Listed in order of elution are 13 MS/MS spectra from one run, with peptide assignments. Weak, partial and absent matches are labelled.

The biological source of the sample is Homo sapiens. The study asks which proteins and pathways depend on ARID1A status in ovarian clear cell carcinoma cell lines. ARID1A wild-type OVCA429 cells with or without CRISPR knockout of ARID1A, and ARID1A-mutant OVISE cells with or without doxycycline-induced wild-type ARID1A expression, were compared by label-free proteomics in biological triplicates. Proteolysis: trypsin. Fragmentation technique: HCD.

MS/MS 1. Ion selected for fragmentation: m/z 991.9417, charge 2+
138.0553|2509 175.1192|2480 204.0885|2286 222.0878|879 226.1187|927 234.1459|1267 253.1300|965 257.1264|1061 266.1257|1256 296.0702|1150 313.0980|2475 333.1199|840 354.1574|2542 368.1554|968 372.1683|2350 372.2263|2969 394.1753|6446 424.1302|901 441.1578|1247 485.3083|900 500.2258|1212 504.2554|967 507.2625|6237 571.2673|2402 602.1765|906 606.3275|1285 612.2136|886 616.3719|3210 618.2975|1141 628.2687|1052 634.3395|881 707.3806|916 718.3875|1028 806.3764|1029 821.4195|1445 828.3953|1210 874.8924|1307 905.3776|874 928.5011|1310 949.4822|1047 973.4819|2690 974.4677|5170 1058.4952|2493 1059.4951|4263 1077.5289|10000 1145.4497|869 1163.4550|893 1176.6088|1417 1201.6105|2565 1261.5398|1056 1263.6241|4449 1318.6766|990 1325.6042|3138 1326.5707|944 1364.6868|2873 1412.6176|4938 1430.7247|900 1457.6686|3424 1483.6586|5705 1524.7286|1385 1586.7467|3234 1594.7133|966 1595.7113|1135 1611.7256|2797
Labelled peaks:
y(2) 234.15
internal-GAQ 257.13
b(2)-H2O 313.10
y(3) 394.18
b(3)-H2O 441.16
y(4) 507.26
b(4)-NH3 602.18
y(5) 606.33
y(6) 707.38
y(7) 821.42
y(8) 949.48
y(10) 1077.53
b(10)-NH3 1145.45
y(11) 1176.61
y(12) 1263.62
y(13) 1364.69
y(14) 1524.73
Top hit: (ac)-QC(cam)QC(cam)TSVGAQNTVIC(cam)SK
Match confidence: confident, 99%
Monoisotopic mass: 1981.8656 Da; Source protein: Epithelial cell adhesion molecule (EPCAM, P16422)

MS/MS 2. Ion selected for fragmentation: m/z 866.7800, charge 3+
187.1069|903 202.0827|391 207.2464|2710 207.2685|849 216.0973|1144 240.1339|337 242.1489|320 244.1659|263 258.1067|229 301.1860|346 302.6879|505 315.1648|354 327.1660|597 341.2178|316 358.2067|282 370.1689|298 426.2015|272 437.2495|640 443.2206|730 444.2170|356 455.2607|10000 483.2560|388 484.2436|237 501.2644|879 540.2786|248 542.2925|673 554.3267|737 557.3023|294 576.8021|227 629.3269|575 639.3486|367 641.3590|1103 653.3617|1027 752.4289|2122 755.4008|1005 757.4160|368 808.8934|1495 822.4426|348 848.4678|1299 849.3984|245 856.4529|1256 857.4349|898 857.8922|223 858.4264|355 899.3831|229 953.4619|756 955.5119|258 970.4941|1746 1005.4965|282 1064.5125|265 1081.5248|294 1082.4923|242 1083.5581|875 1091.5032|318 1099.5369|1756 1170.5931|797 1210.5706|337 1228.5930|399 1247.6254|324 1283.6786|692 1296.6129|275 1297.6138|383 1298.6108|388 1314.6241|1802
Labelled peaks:
b(2) 187.11
internal-SN 202.08
internal-QS 216.10
internal-LQ 242.15
y(2) 244.17
internal-QE 258.11
y(3) 301.19
internal-SNL 315.16
internal-PTQ 327.17
y(4) 358.21
b(4)-H2O 370.17
internal-SNLQ 443.22
y(5) 455.26
b(5)-H2O 483.26
b(5)-NH3 484.24
b(5) 501.26
b(10)^2+ 542.29
y(6) 554.33
b(11)-H2O^2+ 576.80
b(6) 629.33
y(7) 641.36
y(8) 755.40
b(7) 757.42
y(9) 856.45
y(10)-NH3 953.46
b(9) 955.51
y(10) 970.49
y(11)-H2O 1081.52
y(11)-NH3 1082.49
b(10) 1083.56
y(11) 1099.54
b(11) 1170.59
y(12)-NH3 1210.57
b(12) 1283.68
y(13)-H2O 1296.61
y(13)-NH3 1297.61
y(13)-NH3 13C 1298.61
y(13) 1314.62
Top hit: SVSNLQKPTQSISQENTNSVPGGPK isolated at M+1
Match confidence: fairly confident, 90%
Monoisotopic mass: 2596.3093 Da; Source protein: Protein PRRC2B (PRRC2B, Q5JSZ5)

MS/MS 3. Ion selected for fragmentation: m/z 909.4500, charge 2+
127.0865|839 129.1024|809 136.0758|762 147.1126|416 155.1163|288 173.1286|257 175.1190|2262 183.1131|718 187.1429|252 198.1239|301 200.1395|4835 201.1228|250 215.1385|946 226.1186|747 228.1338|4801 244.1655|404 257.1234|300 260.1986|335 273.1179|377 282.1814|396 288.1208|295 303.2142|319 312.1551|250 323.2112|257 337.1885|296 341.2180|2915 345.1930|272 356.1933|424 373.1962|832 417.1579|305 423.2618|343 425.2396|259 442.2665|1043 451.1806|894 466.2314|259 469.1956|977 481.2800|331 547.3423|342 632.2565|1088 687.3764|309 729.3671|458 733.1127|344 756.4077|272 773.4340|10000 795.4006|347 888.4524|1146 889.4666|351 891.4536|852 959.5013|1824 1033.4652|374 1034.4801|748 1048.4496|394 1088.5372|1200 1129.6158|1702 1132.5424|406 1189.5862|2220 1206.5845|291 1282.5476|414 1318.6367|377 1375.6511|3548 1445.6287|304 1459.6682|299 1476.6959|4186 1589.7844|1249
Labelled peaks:
y(1) 175.12
internal-LT-CO 187.14
a(2) 200.14
internal-LT 215.14
b(2) 228.13
internal-TGE 288.12
y(2) 303.21
b(3)-H2O 323.21
b(3) 341.22
b(4)-NH3 425.24
b(4) 442.27
b(5)-H2O 481.28
y(4) 547.34
b(7) 729.37
y(6)-NH3 756.41
y(6) 773.43
y(14)^2+ 795.40
y(7) 888.45
y(8) 959.50
y(9) 1088.54
y(10) 1189.59
y(11) 1318.64
y(12) 1375.65
y(13)-NH3 1459.67
y(13) 1476.70
y(14) 1589.78
Top hit: NLLTGETEADPEMIKR isolated at M+1
Match confidence: fairly confident, 90%
Monoisotopic mass: 1815.9037 Da; Source protein: Putative lipid scramblase CLPTM1 (CLPTM1, O96005)

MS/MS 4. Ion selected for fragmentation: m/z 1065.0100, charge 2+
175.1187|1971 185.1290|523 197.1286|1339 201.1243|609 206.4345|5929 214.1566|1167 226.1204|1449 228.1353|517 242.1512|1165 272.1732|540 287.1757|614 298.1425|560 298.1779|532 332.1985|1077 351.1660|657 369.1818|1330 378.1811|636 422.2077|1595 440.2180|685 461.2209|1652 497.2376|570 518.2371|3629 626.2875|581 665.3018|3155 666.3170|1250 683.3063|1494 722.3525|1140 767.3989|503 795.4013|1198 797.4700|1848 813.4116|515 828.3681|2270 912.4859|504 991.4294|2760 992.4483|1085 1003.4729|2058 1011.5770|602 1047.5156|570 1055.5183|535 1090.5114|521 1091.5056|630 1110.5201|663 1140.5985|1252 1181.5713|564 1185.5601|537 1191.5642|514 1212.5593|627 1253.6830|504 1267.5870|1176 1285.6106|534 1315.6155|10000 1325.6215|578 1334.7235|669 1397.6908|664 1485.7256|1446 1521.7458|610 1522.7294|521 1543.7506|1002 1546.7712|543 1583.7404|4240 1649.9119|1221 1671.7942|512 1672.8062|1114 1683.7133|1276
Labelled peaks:
a(2) 214.16
internal-PQ 226.12
internal-QV 228.14
b(2) 242.15
b(4)-NH3 369.18
b(5)-NH3 440.22
y(4) 461.22
b(6)-NH3 497.24
y(5) 518.24
b(7)-NH3 626.29
y(6) 665.30
b(8)-NH3 683.31
b(9)-H2O 795.40
b(9) 813.41
y(7) 828.37
y(8) 991.43
prec-H2O^2+ 1055.52
y(9) 1090.51
y(9) 13C 1091.51
y(11) 1315.62
y(13) 1485.73
y(15) 1671.79
y(15) 13C 1672.81
Top hit: QLGSAGEGLPQVYYFGPC(cam)GK isolated at M+1
Match confidence: fairly confident, 90%
Monoisotopic mass: 2127.0095 Da; Source protein: Casein kinase I isoform gamma-1 (CSNK1G1, Q9HCP0)

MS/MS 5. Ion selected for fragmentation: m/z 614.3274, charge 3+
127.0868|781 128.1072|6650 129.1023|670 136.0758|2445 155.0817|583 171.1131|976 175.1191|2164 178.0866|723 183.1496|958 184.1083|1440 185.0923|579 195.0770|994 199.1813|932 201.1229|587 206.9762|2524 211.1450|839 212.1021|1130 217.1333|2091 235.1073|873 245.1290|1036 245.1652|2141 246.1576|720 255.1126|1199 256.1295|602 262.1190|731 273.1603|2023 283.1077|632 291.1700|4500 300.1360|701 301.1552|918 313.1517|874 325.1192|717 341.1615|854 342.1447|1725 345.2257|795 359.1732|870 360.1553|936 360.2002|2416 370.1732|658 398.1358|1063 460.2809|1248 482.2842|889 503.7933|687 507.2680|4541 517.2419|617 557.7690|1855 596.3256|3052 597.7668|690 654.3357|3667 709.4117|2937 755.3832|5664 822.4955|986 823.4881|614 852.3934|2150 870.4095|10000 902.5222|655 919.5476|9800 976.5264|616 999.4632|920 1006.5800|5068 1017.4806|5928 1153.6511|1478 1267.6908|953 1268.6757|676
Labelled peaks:
a(1) 128.11
imm. Y 136.08
y(1) 175.12
y(2) 246.16
internal-GPT 256.13
a(2) 291.17
b(2)-H2O 301.16
internal-PTN 313.15
y(3) 345.23
internal-GPTN 370.17
y(8)^2+ 460.28
y(4) 482.28
y(9)^2+ 503.79
y(5) 596.33
y(6) 709.41
y(7) 822.50
y(8)-NH3 902.52
y(8) 919.55
y(9) 1006.58
y(10) 1153.65
y(11) 1267.69
Top hit: (ac)-LYGPTNFSPIINHVAR
Match confidence: confident, 99%
Monoisotopic mass: 1839.9632 Da; Source protein: Copine-3 (CPNE3, O75131)

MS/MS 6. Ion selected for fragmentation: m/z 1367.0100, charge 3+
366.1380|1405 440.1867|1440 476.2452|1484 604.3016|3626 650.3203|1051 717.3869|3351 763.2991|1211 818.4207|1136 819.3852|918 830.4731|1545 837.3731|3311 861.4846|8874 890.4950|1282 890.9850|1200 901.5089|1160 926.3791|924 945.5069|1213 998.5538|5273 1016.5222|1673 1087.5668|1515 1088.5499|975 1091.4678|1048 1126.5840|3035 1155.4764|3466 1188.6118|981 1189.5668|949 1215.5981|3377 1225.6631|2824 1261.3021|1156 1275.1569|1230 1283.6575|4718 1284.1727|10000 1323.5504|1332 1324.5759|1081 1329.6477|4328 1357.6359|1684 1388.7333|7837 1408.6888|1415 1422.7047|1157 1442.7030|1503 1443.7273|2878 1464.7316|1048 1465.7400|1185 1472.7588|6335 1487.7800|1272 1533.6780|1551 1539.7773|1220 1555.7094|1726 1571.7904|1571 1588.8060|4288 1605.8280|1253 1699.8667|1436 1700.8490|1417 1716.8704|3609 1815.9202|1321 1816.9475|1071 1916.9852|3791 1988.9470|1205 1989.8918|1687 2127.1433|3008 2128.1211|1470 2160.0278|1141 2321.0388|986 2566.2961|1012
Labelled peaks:
internal-PNNN 440.19
internal-PIPNNN 650.32
b(7) 763.30
y(7) 861.48
b(8) 926.38
y(8) 998.55
b(10)-CH4SO 1091.47
y(9) 1126.58
b(10) 1155.48
y(10) 1225.66
y(22)-NH3^2+ 1275.16
y(22)^2+ 1283.66
b(12) 1323.55
y(11) 1388.73
y(26)^2+ 1472.76
y(12) 1487.78
b(14) 1533.68
y(13)-NH3 1571.79
y(13) 1588.81
y(14)-NH3 1699.87
y(14) 1716.87
y(15) 1815.92
y(16) 1916.99
y(18) 2127.14
y(22) 2566.30
Top hit: GM(ox)NPPSYYTQPAPIPNNNPITVQTVYVQHPITFLDR
Match confidence: fairly confident, 90%
Monoisotopic mass: 4098.0309 Da; Source protein: Lipopolysaccharide-induced tumor necrosis factor-alpha factor (LITAF, Q99732)

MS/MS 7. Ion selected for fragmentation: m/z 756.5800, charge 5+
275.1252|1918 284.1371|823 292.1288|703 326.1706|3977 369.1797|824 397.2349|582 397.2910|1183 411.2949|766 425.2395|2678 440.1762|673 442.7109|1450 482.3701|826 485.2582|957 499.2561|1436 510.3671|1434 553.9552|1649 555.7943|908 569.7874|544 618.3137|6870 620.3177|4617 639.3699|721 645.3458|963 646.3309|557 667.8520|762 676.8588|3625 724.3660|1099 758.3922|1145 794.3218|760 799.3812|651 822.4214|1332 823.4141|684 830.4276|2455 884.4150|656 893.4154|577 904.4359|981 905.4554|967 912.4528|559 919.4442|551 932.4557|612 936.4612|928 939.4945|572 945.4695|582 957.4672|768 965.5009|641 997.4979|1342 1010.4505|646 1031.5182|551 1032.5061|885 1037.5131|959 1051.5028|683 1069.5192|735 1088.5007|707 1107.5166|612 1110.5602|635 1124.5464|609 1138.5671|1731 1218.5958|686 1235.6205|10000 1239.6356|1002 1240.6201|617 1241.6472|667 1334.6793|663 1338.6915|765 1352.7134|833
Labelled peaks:
b(2) 275.13
internal-YQ 292.13
internal-EPV 326.17
b(6)^2+ 369.18
internal-PVEV 425.24
b(7)^2+ 442.71
b(4) 485.26
b(8)^2+ 499.26
y(15)^3+ 553.96
b(9)^2+ 555.79
y(10)^2+ 569.79
y(11)^2+ 618.31
b(10)^2+ 620.32
y(12)^2+ 667.85
b(11)^2+ 676.86
b(12)^2+ 758.39
y(7) 799.38
b(13)^2+ 822.42
y(15)^2+ 830.43
b(7) 884.42
b(16)-NH3^2+ 936.46
y(17)^2+ 945.47
y(26)^3+ 965.50
b(8) 997.50
b(18)-NH3^2+ 1051.50
y(10) 1138.57
y(11)-NH3 1218.60
y(11) 1235.62
b(10) 1239.64
y(12) 1334.68
b(11) 1352.71
Top hit: HHPLHDFILELYQTGSTEPVEVPPELC(cam)HGIQGK isolated at M+1
Match confidence: fairly confident, 90%
Monoisotopic mass: 3776.8621 Da; Source protein: 5'-3' exoribonuclease 2 (XRN2, Q9H0D6)

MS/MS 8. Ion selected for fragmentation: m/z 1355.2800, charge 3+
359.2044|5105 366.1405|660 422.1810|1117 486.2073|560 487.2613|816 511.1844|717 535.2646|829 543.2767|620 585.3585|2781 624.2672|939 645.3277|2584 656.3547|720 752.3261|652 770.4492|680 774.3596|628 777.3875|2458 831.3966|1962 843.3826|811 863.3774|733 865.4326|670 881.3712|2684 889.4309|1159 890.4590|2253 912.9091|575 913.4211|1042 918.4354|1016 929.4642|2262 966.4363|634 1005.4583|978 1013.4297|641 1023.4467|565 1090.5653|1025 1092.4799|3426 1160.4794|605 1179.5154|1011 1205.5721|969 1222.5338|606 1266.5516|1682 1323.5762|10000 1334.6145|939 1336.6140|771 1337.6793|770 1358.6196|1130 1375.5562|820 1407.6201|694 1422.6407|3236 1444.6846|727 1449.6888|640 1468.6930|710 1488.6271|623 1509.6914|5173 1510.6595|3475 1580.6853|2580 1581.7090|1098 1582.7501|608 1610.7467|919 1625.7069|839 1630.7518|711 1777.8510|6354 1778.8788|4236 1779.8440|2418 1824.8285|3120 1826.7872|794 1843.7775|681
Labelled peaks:
y(3) 359.20
y(4) 487.26
b(4) 511.18
b(5) 624.27
y(6) 645.33
b(6) 752.33
y(7) 774.36
y(8) 831.40
b(7) 881.37
y(19)^2+ 912.91
y(9) 918.44
y(10) 1005.46
y(11) 1092.48
y(12) 1179.52
b(10) 1222.53
y(13) 1266.55
y(14) 1323.58
b(11) 1336.61
b(12) 1407.62
y(15) 1422.64
y(30)-H2O^2+ 1468.69
y(16) 1509.69
y(17) 1580.69
y(19) 1824.83
Top hit: MYTDIQEPMLNAAQEQFGGNPFASVGSSSSSGEGTQPSR isolated at M+1
Match confidence: fairly confident, 85%
Monoisotopic mass: 4061.8007 Da; Source protein: Ubiquilin-2 (UBQLN2, Q9UHD9)

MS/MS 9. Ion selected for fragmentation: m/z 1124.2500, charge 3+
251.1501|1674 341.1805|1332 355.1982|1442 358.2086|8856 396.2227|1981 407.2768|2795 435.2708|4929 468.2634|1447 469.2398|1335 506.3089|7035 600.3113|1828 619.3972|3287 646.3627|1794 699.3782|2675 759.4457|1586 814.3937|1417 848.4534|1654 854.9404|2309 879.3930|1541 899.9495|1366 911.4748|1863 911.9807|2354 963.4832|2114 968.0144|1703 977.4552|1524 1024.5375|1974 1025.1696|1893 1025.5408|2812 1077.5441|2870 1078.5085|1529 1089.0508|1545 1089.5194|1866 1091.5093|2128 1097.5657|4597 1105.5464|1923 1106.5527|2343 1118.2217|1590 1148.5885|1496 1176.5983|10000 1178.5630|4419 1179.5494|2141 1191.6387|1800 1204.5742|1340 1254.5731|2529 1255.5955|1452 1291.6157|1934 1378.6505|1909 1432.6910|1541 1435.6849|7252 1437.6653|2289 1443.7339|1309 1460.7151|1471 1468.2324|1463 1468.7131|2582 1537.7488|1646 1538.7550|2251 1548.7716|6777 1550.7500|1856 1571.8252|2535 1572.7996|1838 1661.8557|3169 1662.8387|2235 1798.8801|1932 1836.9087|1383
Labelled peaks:
internal-IH 251.15
y(3)-NH3 341.18
y(3) 358.21
internal-PGLQ 396.22
a(4) 407.28
b(4) 435.27
y(4)-NH3 469.24
b(5) 506.31
y(5) 600.31
b(6) 619.40
internal-PGLQHL 646.36
y(6) 699.38
y(7) 814.39
b(8) 848.45
b(16)^2+ 854.94
y(16)^2+ 899.95
b(17)^2+ 911.47
b(17)^2+ 13C 911.98
b(9) 963.48
b(18)^2+ 968.01
y(8) 977.46
b(10) 1077.54
y(20)-NH3^2+ 1089.05
y(9) 1091.51
y(20)^2+ 1097.57
prec-NH3^3+ 1118.22
b(11) 1176.60
y(10) 1178.56
y(11) 1291.62
y(12) 1378.65
y(26)^2+ 1432.69
y(13) 1435.68
b(14) 1443.73
y(27)^2+ 1468.23
y(14) 1548.77
b(15) 1571.83
y(15) 1661.86
y(16) 1798.88
Top hit: AIIHAINDDNVPGLQHLLGSLSNYDVNQPNK isolated at M+1
Match confidence: fairly confident, 90%
Monoisotopic mass: 3368.7113 Da; Source protein: Death-associated protein kinase 1 (DAPK1, P53355)

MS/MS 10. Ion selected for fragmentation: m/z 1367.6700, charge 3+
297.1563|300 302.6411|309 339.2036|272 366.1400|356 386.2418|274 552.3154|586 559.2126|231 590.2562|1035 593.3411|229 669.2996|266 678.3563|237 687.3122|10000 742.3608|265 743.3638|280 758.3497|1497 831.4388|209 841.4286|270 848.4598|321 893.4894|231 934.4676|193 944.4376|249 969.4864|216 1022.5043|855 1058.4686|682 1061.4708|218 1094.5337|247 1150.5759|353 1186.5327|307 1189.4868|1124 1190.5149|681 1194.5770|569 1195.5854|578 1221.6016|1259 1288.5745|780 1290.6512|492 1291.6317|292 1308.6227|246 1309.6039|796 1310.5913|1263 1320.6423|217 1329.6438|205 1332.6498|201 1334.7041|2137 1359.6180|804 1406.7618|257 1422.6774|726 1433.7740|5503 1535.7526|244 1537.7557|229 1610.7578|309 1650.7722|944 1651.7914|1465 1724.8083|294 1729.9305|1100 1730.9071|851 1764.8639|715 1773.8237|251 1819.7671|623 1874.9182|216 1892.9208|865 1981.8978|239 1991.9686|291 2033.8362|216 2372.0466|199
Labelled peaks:
internal-PAQ 297.16
internal-PQL 339.20
y(5) 590.26
y(6)-H2O 669.30
y(6) 687.31
y(7) 758.35
b(8) 893.49
y(8) 944.44
y(9) 1058.47
b(10) 1150.58
y(20)^2+ 1186.53
b(11) 1221.60
y(11) 1288.57
b(12) 1334.70
y(12) 1359.62
b(13) 1433.77
b(16) 1729.93
y(15) 1819.77
y(17) 2033.84
y(20) 2372.05
Top hit: ITSVVQQHQEALVPAQPQLN(deam)VC(cam)NWAVMNWAPPGC(cam)EK
Match confidence: tentative, 55%
Close rivals: ITSVVQQHQEALVPAQPQ(deam)LNVC(cam)NWAVMNWAPPGC(cam)EK (doubtful, 25%)
Too few site-determining ions to place the modification firmly.

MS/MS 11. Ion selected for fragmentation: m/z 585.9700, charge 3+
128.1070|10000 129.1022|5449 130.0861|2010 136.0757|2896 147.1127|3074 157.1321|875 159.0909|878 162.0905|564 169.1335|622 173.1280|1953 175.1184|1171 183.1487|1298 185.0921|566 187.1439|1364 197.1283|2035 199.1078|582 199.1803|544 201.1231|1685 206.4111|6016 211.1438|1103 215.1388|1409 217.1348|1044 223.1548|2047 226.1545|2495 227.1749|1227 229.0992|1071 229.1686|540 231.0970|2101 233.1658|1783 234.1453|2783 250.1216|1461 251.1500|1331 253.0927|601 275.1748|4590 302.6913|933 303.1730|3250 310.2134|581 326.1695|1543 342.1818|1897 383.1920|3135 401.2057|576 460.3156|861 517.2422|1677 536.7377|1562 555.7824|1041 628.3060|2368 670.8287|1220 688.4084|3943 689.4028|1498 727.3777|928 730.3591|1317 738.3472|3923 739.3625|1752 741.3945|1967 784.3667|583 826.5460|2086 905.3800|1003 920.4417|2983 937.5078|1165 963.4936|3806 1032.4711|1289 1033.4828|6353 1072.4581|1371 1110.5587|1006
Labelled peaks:
a(1) 128.11
y(1)-H2O 129.10
y(1)-NH3 130.09
y(1) 147.11
y(2) 234.15
a(2) 275.17
b(2) 303.17
y(9)^2+ 555.78
y(11)^2+ 670.83
y(12)^2+ 727.38
internal-PKPEFM 730.36
y(6) 738.35
y(8) 963.49
y(9) 1110.56
Top hit: (ac)-LFITEFPKPEFMSK
Match confidence: confident, 99%
Monoisotopic mass: 1754.8953 Da; Source protein: 5'-AMP-activated protein kinase subunit gamma-1 (PRKAG1, P54619)

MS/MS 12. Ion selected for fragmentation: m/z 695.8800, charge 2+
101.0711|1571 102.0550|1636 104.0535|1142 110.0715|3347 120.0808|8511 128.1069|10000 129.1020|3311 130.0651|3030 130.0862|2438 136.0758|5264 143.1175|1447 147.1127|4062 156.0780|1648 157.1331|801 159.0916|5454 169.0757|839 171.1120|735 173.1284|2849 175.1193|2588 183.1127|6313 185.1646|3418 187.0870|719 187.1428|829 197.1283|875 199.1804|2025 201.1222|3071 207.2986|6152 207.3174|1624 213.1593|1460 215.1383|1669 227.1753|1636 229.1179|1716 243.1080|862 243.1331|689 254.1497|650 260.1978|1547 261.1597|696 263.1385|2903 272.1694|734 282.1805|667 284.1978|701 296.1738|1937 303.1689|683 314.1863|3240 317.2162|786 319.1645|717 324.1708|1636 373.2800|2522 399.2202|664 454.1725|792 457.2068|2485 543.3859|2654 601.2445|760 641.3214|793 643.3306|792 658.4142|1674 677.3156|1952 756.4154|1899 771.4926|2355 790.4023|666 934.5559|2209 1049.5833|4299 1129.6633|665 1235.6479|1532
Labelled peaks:
a(1) 128.11
y(1)-H2O 129.10
y(1)-NH3 130.09
imm. Y 136.08
y(1) 147.11
imm. W 159.09
y(2) 260.20
internal-GIL 284.20
a(2) 314.19
b(2)-H2O 324.17
y(3) 373.28
internal-IDGI 399.22
b(3) 457.21
y(5) 543.39
y(6) 658.41
y(7) 771.49
y(8) 934.56
y(9) 1049.58
y(10) 1235.65
Top hit: (ac)-LWDYIDGILIK
Match confidence: confident, 99%
Monoisotopic mass: 1389.7544 Da; Source protein: WD repeat-containing protein 75 (WDR75, Q8IWA0)

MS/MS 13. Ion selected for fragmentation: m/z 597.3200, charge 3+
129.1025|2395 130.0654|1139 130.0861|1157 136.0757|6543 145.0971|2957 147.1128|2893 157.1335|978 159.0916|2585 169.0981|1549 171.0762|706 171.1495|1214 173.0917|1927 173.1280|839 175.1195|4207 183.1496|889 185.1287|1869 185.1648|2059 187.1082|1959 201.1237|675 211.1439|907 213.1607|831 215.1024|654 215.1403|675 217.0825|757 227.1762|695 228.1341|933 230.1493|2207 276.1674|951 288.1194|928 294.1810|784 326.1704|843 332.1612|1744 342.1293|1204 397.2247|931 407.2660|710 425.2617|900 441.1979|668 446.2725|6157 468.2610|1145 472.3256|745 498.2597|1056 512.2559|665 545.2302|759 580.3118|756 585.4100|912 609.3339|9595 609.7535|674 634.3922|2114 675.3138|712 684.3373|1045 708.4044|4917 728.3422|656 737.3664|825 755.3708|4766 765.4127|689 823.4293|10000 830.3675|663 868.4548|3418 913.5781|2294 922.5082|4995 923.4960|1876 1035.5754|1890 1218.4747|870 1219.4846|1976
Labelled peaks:
imm. Y 136.08
a(2) 145.10
internal-AL-CO 157.13
imm. W 159.09
b(2) 173.09
y(1) 175.12
internal-PL-CO 183.15
internal-AL 185.13
internal-LV-CO 185.16
internal-VD-CO 187.11
internal-PL 211.14
internal-LV 213.16
internal-VD 215.10
internal-LT 215.14
y(2) 276.17
b(3) 288.12
internal-DPL 326.17
internal-PLW 397.22
y(4) 446.27
internal-PLWA 468.26
b(5) 498.26
y(5) 609.33
b(6) 684.34
y(6) 708.40
b(7)-H2O 737.37
b(7) 755.37
y(7) 823.43
b(8) 868.45
y(8) 922.51
y(9) 1035.58
Top hit: TADPLWALVDVYGLTR
Match confidence: confident, 99%
Monoisotopic mass: 1788.9410 Da; Source protein: E3 ubiquitin-protein ligase NEURL1 (NEURL1, O76050)